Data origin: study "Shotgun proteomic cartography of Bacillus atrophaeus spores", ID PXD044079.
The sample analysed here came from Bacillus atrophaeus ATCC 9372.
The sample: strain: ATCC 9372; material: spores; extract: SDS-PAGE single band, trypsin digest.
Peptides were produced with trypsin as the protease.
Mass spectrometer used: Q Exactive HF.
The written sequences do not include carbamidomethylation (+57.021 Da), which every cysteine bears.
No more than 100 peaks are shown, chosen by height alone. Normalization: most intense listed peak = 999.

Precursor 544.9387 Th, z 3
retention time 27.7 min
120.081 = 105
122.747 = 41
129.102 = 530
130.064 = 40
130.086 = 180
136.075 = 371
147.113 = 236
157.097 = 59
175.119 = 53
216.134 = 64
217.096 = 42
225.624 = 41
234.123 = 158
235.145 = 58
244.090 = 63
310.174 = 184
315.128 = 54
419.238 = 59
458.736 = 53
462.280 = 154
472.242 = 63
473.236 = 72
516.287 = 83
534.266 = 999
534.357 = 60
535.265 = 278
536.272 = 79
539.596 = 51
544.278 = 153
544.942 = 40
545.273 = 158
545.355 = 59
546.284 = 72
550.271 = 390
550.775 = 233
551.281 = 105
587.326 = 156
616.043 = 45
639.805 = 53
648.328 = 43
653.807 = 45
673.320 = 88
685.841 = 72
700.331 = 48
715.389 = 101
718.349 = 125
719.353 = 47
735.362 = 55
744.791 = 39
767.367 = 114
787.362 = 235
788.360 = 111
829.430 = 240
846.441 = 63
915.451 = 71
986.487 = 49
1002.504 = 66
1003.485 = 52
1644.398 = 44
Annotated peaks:
* 129.102 = y1-H2O
* 130.086 = y1-NH3
* 136.075 = Imm-Y
* 147.113 = y1
* 216.134 = internal SK
* 235.145 = a2
* 244.090 = internal NE
* 310.174 = y2
* 315.128 = internal NEA
* 419.238 = b3
* 473.236 = y3
* 534.266 = b4
* 535.265 = b4 iso1
* 536.272 = b4 iso2
* 550.271 = y9++
* 550.775 = y9++ iso1
* 551.281 = y9++ iso2
* 653.807 = b11-NH3++
* 673.320 = y5
* 685.841 = y11++
* 700.331 = b6-H2O
* 718.349 = b6
* 719.353 = b6 iso1
* 767.367 = y12++
* 787.362 = y6
* 788.360 = y6 iso1
* 846.441 = b7
* 915.451 = y7
Candidate: VYRDPSKNEAYYK, confident, 99%
Explained intensity: 67%
Bonds covered: 10 of 12
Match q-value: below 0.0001
Protein: Stage V sporulation protein AF (BATR1942_09970, A0ABM5LYJ0)
Residues: 11-23
Organism: Bacillus atrophaeus
Measured neutral mass: 1631.794 Da